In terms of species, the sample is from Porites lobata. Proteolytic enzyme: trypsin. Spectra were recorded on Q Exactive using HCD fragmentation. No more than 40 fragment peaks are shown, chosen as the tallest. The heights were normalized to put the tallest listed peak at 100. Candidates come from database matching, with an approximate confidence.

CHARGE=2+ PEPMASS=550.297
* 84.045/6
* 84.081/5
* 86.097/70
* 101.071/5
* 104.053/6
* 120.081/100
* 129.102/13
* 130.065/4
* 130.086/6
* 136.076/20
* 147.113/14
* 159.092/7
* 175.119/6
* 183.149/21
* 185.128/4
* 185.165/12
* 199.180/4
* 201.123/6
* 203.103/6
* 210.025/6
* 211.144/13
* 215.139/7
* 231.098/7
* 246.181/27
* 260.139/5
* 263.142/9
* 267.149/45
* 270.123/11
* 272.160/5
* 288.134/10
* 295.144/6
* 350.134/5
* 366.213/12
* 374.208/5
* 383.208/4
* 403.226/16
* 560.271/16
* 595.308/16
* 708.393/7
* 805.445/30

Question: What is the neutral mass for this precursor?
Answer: With 1.00728 as the proton mass, (m/z − 1.00728) × 2 = 1098.579 Da.

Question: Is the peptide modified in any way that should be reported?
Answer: No reportable modification.

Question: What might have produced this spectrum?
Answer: FFPLYADVK, probability 98%

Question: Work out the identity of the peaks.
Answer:
* 120.08 = imm(F)
* 86.10 = imm(L/I)
* 267.15 = a2
* 805.45 = y7
* 246.18 = y2
* 183.15 = int. PL-CO
* 136.08 = imm(Y)
* 403.23 = y7^2
* 560.27 = int. PLYAD
* 595.31 = y5
* 147.11 = y1
* 211.14 = int. PL
* 129.10 = y1-H2O
* 708.39 = y6
* 295.14 = b2
* 130.09 = y1-NH3
* 374.21 = int. PLY
* 84.08 = imm(K-NH3)
* 350.13 = int. YAD

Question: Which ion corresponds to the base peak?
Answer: The peak at m/z 120.081 comes from imm(F), that is, the immonium ion of phenylalanine.

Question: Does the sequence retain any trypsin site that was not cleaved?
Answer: No missed cleavages.